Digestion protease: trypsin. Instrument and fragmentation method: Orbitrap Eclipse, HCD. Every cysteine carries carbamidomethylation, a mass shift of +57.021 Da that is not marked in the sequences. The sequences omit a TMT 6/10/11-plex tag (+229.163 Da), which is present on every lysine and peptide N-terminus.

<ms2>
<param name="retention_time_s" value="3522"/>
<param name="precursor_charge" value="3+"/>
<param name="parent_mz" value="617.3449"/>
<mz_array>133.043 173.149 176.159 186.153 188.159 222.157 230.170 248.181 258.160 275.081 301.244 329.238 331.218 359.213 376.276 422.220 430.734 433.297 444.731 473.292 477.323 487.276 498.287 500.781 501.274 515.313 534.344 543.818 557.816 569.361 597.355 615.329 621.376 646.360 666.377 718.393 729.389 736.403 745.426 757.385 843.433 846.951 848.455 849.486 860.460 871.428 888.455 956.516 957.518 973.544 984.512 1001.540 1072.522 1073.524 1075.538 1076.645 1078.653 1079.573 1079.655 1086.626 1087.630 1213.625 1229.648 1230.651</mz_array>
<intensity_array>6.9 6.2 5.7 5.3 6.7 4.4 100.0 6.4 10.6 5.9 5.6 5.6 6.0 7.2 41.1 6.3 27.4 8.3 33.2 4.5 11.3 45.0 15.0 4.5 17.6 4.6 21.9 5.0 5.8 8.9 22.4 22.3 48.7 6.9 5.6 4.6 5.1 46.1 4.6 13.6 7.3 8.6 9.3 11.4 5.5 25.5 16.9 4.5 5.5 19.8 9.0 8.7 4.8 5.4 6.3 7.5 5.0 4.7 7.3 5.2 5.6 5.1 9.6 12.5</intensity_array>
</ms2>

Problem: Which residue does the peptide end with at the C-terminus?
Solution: Lysine, i.e. K.

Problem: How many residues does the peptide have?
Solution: It contains 12 residues.

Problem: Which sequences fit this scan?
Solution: ERVCNLIDSGTK [99%]

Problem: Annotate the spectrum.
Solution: 133.043 = imm. C(cam), 230.170 = intact tag, 258.160 = b2^2, 275.081 = internal-CN, 331.218 = a1, 359.213 = b1, 376.276 = y1, 444.731 = b5^2, 477.323 = y2, 498.287 = b2-NH3, 501.274 = b6^2, 515.313 = b2, 534.344 = y3, 557.816 = b7^2, 597.355 = b3-NH3, 615.329 = b8^2, 621.376 = y4, 718.393 = y5-H2O, 736.403 = y5, 757.385 = b4-NH3, 849.486 = y6, 860.460 = a5, 871.428 = b5-NH3, 888.455 = b5, 973.544 = a6, 984.512 = b6-NH3, 1001.540 = b6, 1229.648 = b8, 1230.651 = b8+i

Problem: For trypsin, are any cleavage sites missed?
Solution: No cut occurred after R2, so the count is 1.

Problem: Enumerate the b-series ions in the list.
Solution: b1, b2, b5, b6, b7 and b8.